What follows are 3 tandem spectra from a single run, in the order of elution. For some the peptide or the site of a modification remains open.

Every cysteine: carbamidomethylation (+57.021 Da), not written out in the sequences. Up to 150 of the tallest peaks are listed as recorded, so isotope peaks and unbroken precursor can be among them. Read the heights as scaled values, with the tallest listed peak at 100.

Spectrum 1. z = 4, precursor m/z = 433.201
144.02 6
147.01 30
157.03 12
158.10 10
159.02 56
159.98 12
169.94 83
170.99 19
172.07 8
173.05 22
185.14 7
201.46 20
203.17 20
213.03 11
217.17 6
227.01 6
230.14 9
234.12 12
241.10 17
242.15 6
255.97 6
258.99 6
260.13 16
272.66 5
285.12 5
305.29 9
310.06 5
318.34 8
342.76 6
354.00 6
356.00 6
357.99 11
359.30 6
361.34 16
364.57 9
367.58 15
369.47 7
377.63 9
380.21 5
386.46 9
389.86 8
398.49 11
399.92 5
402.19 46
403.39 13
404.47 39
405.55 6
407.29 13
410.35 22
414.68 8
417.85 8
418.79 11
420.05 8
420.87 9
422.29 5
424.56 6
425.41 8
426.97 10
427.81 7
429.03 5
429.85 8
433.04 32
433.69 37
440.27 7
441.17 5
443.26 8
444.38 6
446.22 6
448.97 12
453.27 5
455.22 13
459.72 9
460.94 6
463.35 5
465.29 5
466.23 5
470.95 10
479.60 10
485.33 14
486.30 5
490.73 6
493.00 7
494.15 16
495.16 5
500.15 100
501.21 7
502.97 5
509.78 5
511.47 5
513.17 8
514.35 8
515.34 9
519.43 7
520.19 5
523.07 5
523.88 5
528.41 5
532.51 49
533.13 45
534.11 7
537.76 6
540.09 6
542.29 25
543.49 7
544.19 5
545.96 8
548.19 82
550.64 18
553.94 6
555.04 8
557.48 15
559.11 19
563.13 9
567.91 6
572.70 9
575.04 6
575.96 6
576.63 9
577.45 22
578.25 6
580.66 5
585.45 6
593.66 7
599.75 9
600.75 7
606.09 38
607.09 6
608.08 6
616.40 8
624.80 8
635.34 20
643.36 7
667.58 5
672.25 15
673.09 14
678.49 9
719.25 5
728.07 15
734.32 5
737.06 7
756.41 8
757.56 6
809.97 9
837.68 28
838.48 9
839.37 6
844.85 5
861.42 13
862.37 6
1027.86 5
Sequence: no peptide assigned

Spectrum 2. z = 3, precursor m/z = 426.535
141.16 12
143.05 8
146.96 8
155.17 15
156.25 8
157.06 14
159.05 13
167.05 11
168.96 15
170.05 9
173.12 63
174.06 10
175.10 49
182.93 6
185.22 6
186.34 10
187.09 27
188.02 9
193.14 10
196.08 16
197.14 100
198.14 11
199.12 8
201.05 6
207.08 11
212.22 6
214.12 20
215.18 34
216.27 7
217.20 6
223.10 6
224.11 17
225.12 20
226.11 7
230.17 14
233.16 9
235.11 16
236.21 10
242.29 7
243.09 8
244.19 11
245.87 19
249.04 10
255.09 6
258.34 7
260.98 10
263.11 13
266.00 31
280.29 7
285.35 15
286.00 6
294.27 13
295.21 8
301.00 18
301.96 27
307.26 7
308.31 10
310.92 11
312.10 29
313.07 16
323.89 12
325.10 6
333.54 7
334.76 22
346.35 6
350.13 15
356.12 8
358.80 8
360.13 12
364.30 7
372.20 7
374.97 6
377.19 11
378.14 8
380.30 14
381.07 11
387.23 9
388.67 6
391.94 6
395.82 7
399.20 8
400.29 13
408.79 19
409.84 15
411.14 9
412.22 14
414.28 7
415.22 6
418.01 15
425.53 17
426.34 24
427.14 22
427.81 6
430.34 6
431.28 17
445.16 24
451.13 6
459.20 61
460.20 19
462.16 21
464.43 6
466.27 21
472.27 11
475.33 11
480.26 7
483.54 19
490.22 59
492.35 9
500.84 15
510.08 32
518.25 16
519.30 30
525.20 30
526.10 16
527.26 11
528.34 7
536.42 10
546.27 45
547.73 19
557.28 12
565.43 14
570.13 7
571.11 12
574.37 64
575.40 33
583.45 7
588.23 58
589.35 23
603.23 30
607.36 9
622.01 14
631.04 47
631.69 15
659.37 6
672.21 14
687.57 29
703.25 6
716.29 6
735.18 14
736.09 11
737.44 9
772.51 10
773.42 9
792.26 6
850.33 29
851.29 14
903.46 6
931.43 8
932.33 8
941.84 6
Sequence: QIGEDFEFHR
Confidence: 99%
Annotated peaks: y1 = 175.10, a2 = 214.12, b2-H2O = 224.11, b2-NH3 = 225.12, y2 = 312.10, b4-NH3 = 411.14, y3 = 459.20, y3 M+1 = 460.20, y7++ = 490.22, b5-H2O = 525.20, y4 = 588.23, y4 M+1 = 589.35, y6 = 850.33, y6 M+1 = 851.29

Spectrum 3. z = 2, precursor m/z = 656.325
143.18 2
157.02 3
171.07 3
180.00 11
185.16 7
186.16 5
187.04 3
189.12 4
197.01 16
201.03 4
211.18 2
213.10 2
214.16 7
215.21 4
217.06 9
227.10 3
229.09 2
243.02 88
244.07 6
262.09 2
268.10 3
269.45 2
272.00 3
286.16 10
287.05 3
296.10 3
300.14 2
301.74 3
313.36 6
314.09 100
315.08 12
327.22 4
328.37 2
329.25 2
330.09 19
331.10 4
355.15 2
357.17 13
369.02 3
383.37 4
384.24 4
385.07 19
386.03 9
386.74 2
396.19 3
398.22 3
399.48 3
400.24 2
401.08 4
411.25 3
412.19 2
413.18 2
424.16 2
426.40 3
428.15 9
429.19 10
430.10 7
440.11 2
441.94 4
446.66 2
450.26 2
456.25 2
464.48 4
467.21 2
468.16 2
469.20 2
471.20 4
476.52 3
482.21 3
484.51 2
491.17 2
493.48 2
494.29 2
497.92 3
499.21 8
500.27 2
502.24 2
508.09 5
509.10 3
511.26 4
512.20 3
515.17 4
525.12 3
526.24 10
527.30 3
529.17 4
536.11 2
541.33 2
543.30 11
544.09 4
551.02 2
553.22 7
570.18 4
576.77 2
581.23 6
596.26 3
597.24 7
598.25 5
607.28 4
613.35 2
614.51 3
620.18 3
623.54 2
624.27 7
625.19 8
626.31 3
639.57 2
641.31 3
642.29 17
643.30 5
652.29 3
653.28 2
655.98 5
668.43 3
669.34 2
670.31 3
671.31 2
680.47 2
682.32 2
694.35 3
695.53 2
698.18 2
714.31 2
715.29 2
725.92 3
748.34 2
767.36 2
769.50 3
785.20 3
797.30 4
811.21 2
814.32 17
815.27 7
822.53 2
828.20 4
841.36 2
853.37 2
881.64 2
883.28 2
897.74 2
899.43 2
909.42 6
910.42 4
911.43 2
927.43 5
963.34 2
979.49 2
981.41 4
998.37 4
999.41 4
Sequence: no peptide assigned

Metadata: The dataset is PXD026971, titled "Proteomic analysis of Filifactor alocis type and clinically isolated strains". Organism of origin: Filifactor alocis. Conditions of this sample: material: cells; medium: fastidious anaerobe agar; time: 3 days; extract: tryptic digest (PreOmics iST). The protein sample was treated with trypsin for digestion. Acquisition: HCD on Orbitrap Fusion. Fragment masses are of low resolution, good to about 0.5 m/z.